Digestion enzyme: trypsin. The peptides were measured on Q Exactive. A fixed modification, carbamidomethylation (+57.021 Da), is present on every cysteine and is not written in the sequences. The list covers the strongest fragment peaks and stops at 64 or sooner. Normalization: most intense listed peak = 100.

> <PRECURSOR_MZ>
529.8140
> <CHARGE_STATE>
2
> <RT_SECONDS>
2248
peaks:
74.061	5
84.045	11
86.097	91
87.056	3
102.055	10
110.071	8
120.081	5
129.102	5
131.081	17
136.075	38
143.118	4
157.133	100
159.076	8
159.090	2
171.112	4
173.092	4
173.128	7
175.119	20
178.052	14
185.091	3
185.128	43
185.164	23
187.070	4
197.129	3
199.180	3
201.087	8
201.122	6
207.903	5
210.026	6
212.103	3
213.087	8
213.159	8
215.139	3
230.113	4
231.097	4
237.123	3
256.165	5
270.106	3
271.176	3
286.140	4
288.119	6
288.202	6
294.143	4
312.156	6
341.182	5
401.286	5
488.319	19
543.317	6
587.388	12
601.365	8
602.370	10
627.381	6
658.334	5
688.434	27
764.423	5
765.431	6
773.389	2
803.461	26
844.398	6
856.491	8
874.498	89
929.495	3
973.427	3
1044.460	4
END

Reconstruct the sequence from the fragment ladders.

The neutral mass is 1057.613 Da for the 2+ precursor at m/z 529.8140.

Take water plus a proton (19.018) as the start and read the y series from the C-terminus:
y1 175.119: +156.101 = R
y2 288.202: +113.083 = L/I
y4 488.319: +200.117 = a gap that fits L/I + S, or T + V (order open)
y5 587.388: +99.069 = V
y6 688.434: +101.046 = T
y7 803.461: +115.027 = D
y8 874.498: +71.037 = A
Gap between the last y ion and the whole peptide (MH+): 184.12 = a gap that fits A + L/I (order open)

The b series goes from the N-terminus, and its starting value is a proton (1.007):
b2 185.128: +184.121 = a gap that fits A + L/I (order open)
b3 256.165: +71.037 = A

So far the sequence reads [184.121]ADTV[200.117]LR, with masses in place of the unread parts. Mass does not tell L from I, so L stands for either.

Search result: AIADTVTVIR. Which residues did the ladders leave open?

AI accounts for the 184.121 gap (calc. 184.121).
TV accounts for the 200.117 gap (calc. 200.116).
Total: 1057.613 Da calculated, 1057.613 Da from the precursor.

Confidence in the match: near certain, 99%
Fragment ions:
- 74.061: immonium T
- 86.097: immonium L/I
- 157.133: a2
- 159.076: internal AD-CO
- 173.128: internal TV-CO
- 175.119: y1
- 185.128: b2
- 185.164: internal VI-CO
- 187.070: internal AD
- 201.122: internal TV
- 213.159: internal VI
- 256.165: b3
- 270.106: internal ADT-H2O
- 271.176: y2-NH3
- 288.119: internal ADT
- 288.202: y2
- 488.319: y4
- 587.388: y5
- 688.434: y6
- 803.461: y7
- 856.491: y8-H2O
- 874.498: y8